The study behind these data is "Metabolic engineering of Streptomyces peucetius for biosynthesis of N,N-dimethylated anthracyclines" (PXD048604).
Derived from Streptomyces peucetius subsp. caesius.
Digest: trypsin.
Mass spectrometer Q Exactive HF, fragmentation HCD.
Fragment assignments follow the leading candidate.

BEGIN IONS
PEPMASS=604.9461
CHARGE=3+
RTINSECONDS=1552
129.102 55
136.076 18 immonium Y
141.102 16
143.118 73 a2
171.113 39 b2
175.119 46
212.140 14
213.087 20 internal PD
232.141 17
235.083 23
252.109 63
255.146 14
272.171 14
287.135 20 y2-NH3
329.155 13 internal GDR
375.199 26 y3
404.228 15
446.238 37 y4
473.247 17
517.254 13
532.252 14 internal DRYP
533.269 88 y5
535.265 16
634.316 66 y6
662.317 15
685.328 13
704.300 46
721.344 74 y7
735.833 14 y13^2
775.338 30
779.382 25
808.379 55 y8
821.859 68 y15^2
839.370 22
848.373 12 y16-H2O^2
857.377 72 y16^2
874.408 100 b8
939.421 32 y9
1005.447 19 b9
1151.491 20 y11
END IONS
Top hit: VAGDRYPDMSSTSAARE
Est. probability: 0.99
Theoretical neutral mass: 1811.8108 Da | Mass error: +3.1 ppm | Matched intensity: 65% | Bond coverage: 11 of 16 | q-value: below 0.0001